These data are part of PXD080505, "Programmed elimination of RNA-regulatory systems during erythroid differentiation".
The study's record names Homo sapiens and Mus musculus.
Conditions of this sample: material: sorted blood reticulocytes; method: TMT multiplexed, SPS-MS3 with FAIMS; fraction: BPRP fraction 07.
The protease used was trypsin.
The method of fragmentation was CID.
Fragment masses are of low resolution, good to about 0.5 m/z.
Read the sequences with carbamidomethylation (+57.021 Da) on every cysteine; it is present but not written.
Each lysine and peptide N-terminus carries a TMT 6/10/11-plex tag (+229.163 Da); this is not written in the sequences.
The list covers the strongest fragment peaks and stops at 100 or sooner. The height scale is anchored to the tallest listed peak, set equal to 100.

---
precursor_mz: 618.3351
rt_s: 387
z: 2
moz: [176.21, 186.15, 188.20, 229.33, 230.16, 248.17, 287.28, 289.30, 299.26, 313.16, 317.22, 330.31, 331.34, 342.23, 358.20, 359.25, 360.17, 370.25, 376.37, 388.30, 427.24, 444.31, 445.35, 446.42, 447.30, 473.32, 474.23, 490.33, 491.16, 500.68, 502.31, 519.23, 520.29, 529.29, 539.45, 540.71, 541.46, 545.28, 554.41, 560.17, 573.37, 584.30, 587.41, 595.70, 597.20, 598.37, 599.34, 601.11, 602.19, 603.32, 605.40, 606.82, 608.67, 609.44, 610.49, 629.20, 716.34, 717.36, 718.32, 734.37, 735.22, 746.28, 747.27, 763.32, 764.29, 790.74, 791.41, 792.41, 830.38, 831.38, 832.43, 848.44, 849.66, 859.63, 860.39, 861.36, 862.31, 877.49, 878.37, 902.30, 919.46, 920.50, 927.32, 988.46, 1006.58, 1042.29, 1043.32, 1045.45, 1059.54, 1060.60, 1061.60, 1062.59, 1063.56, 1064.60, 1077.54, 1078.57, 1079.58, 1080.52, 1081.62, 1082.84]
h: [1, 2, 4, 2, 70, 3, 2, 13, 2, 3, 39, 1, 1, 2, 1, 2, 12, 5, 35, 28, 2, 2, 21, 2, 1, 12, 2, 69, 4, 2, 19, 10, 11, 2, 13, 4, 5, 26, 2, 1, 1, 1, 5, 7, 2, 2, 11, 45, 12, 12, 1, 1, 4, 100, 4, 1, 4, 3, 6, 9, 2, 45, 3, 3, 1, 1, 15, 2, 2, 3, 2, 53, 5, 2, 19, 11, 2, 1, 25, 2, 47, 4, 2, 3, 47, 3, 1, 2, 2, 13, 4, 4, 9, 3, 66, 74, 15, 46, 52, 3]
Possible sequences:
  SAGGDENK (confidence 0.98)
PTMs: only the fixed ones | Chemical formula: C45[13C]8H88N12[15N]2O19 | Error: -0.2 ppm | Explained intensity: 47% | Bonds covered: 6 of 7 | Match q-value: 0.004 | Residues whose order the peaks leave open: D5-E6
Fragment ions: {"y1": 376.37, "y2": 490.33, "y4": 734.37, "y5": 791.41, "y6": 848.44, "y7": 919.46, "b1": 317.22, "b2": 388.30, "b3": 445.35, "b4": 502.31, "b6": 746.28, "b7": 860.39, "y2-NH3": 473.32, "y4-H2O": 716.34, "y6-NH3": 831.38, "b2-H2O": 370.25, "b5-H2O": 599.34, "a1": 289.30, "a2": 360.17, "a6": 718.32, "precursor-H2O 2+": 609.44, "b3 iso1": 446.42, "y2-NH3 iso1": 474.23, "y2 iso1": 491.16, "y4 iso1": 735.22, "b6 iso1": 747.27, "y5 iso1": 792.41, "b7 iso1": 861.36, "y7 iso1": 920.50}